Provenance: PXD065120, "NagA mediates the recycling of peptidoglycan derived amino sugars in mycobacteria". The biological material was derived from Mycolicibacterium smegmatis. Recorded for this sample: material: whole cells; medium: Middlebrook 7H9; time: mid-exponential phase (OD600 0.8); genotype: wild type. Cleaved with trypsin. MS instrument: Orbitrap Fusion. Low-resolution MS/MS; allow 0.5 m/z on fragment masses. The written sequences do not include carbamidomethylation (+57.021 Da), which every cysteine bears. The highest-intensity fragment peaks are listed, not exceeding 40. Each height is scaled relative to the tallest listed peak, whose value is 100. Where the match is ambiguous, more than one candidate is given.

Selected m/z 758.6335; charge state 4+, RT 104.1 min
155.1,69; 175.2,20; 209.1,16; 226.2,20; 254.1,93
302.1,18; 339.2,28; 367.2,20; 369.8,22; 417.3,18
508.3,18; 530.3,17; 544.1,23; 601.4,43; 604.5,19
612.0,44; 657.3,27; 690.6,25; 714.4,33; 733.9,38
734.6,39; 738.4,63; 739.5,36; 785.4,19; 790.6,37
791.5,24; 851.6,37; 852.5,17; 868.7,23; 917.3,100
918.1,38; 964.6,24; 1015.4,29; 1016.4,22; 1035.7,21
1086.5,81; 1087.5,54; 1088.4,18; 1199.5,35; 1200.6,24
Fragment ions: y1 +R at 175.2 | y3 +IE at 417.3 | y4 +L at 530.3 | y5 +A at 601.4 | y6 +H at 738.4 | y6^2+ at 369.8 | y7 +I at 851.6 | y8 +L at 964.6 | y9 +A at 1035.7 | y11^2+ +GD at 604.5 | y13^2+ +GD at 690.6 | y14^2+ +S at 733.9 | y15^2+ +I at 790.6 | y18^2+ +PGV at 917.3 | y18^3+ at 612.0 | b2 +AH at 209.1 | b6 at 657.3 | b7 +G at 714.4 | b8 +A at 785.4 | b10 +DD at 1015.4 | b10^2+ at 508.3 | b11 +A at 1086.5 | b12 +I at 1199.5 | b5 or b11^2+ at 544.1 | y17^2+ or y26^3+ at 868.7 | y6 iso1 at 739.5 | y7 iso1 at 852.5 | b10 iso1 at 1016.4 | b11 iso1 at 1087.5 | b12 iso1 at 1200.6
Top candidate: AHGYDLGADDAIPGVISGDGDALIHALIER
Estimated probability: 0.99
Elemental formula: C132H207N37O45
Mass error: +0.1 ppm
Intensity explained: 73%
Backbone bonds with an ion: 19 of 29
Observed mass: 3030.505 Da